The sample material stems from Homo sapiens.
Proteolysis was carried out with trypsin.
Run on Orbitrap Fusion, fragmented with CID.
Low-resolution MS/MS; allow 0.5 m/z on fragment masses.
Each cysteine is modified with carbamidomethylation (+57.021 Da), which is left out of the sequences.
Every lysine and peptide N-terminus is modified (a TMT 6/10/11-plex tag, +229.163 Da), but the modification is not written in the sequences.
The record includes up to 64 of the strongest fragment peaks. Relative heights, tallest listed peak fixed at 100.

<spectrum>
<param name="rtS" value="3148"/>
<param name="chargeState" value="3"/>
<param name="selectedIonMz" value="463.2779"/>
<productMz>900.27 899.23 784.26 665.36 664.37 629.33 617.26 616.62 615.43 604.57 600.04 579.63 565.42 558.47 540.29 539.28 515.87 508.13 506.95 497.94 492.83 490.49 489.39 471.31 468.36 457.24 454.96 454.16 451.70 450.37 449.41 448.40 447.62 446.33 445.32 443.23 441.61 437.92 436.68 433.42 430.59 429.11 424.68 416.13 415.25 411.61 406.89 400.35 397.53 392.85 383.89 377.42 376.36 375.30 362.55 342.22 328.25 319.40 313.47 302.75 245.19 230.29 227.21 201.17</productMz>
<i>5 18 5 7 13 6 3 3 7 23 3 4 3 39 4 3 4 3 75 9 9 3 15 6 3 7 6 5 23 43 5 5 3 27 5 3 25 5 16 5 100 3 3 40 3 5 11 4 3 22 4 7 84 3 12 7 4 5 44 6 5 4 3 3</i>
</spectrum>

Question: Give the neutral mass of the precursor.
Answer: 1386.812 Da = 3 × (m/z − 1.00728).

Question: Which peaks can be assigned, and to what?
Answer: y1 at 376.36; y2 at 489.39; y3 at 604.57; y5++ at 416.13; b2 at 400.35; b4 at 558.47; b6++ at 392.85; b7++ at 450.37; b8++ at 506.95; y5-H2O++ at 406.89; b7-H2O++ at 441.61; b8-H2O++ at 497.94; y1 iso1 at 377.42; y2 iso1 at 490.49

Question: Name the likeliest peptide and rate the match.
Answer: VAASPEDIK
Confidence: 99%

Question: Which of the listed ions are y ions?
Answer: y1, y2, y3 and y5.

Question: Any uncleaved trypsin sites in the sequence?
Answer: Count: 0.